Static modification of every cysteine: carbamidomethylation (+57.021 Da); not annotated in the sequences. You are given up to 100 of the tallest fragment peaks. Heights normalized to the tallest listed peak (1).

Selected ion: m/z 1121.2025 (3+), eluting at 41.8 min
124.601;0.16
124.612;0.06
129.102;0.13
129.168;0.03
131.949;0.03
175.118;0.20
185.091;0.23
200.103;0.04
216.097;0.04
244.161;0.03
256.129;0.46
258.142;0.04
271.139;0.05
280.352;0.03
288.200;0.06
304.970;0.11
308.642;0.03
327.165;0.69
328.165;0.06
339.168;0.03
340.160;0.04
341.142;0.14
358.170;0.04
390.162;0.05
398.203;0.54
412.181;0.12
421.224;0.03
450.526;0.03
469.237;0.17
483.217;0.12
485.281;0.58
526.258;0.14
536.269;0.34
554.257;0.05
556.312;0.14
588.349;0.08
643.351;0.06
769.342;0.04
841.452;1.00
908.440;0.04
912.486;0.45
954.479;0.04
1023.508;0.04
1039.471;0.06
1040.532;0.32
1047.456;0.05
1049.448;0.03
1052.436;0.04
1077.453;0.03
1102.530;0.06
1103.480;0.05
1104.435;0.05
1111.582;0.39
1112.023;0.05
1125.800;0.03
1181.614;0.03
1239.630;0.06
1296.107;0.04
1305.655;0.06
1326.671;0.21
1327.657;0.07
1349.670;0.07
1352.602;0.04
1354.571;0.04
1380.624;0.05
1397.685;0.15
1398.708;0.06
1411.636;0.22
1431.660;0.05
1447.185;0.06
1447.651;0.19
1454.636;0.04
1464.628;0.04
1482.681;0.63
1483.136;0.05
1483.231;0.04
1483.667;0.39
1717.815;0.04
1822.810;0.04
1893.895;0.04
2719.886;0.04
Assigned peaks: y(1) +R (175.118), y(5) (485.281), y(6) +A (556.312), y(7) +S (643.351), y(9) +PT (841.452), y(9)^2+ (421.224), y(10) +A (912.486), y(11) +Q (1040.532), y(12) +A (1111.582), y(13) +Q (1239.630), y(14) +S (1326.671), y(27)^2+ (1296.107), y(31)^2+ (1447.185), b(2) +[Acetyl]-AA (185.091), b(3) +A (256.129), b(4) +A (327.165), b(5) +A (398.203), b(6) +A (469.237), b(7) +G (526.258), b(15) (1411.636), b(16) +A (1482.681), b(20) (1822.810), y(11)-NH3 (1023.508), int. QA (200.103), int. SQ (216.097), int. AQA (271.139), int. PGGE (341.142), int. AASQ (358.170), int. PGGEA (412.181), int. PGGEAA (483.217)
Ranking: {"[Acetyl]-AAAAAAGSGTPREEEAPGGEAAASQAQAPTSAPGGVR": "very high, 99%"}
Modified residues: acetylation on the N-terminus
Elemental formula: C137H221N45O54
Calculated monoisotopic mass: 3360.5931 Da
Mass error: -2.2 ppm
Cleavages seen: 20 of 36
Protein: DNA polymerase epsilon subunit 4 (Pole4, Q9CQ36)
Protein positions: 2-38
Protein's organism: Mus musculus
Precursor neutral mass: 3360.586 Da
Residues whose order the peaks leave open: A1-A2, S8-T10, P11-E15, P17-E20, P29-T30, P33-V36

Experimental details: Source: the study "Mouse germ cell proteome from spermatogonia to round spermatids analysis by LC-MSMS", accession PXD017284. The sample derives from Mus musculus. The sample: material: male germ cells; fraction: fraction 1. Proteins were proteolysed with trypsin. The measurements used Q Exactive HF as the mass spectrometer and HCD for fragmentation.